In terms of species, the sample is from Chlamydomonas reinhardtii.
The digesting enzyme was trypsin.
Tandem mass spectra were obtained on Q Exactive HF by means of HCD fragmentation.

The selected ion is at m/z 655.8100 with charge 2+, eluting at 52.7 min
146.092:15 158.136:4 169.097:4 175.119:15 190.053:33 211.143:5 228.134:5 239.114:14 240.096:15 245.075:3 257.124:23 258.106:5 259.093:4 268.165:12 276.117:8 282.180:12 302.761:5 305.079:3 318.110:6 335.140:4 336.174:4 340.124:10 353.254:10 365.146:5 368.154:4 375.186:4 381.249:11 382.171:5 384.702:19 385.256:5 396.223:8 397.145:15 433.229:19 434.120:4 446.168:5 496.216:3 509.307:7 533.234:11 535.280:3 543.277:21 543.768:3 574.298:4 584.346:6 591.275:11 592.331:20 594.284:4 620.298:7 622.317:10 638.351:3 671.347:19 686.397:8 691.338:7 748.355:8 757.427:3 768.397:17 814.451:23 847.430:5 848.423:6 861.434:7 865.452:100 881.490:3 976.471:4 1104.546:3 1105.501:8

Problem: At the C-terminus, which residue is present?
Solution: R, that is, arginine.

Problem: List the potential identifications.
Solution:
#1 [Acetyl]-M[Oxidation]QQPPPGGGLDR: almost certain

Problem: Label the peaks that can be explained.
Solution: 175.12 = y1 +R, 574.30 = y6, 671.35 = y7 +P, 336.17 = y7++, 768.40 = y8 +P, 384.70 = y8++, 865.45 = y9 +P, 433.23 = y9++, 190.05 = b1 +[Acetyl]-M[Oxidation], 318.11 = b2 +Q, 446.17 = b3 +Q, 847.43 = y9-H2O, 848.42 = y9-NH3, 976.47 = y10-NH3, 1104.55 = y11-NH3, 382.17 = b3-CH4SO, 228.13 = GGL internal

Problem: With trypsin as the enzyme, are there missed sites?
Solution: Zero.

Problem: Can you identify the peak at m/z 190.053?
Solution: Identity of m/z 190.053: b1 - the first residue (M), charge 1+.

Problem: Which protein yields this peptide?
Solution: Uncharacterized protein (CHLRE_13g575600v5, A0A2K3CZZ2), residues 1 to 12.